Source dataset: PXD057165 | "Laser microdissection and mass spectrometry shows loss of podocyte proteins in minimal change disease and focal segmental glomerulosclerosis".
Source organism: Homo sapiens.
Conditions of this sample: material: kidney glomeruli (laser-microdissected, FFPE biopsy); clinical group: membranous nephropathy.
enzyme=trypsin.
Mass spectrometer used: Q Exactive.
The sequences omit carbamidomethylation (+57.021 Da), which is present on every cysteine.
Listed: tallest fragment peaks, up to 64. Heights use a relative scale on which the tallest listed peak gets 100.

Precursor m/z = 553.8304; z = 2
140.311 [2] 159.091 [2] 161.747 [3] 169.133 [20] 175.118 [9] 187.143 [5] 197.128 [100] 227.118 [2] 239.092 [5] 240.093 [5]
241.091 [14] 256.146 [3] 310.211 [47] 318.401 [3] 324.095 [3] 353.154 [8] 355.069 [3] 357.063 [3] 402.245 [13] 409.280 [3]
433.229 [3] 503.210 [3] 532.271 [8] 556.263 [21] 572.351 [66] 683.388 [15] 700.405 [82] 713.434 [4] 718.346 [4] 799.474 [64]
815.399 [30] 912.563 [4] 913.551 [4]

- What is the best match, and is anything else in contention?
  - GHIQRLNLR	90%

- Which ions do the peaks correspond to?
  175.118 (y(1)), 402.245 (y(3)), 799.474 (y(6)), 912.563 (y(7))

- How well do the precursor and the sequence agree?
  Against the calculated m/z of 553.8307, the error is -0.6 ppm.

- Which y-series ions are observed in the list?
  y1, y3, y6 and y7.

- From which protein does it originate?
  Glycerophosphodiester phosphodiesterase domain-containing protein 5 (GDPD5, Q8WTR4), residues 424 to 432.

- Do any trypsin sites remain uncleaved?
  Yes; the enzyme missed 1, after R5.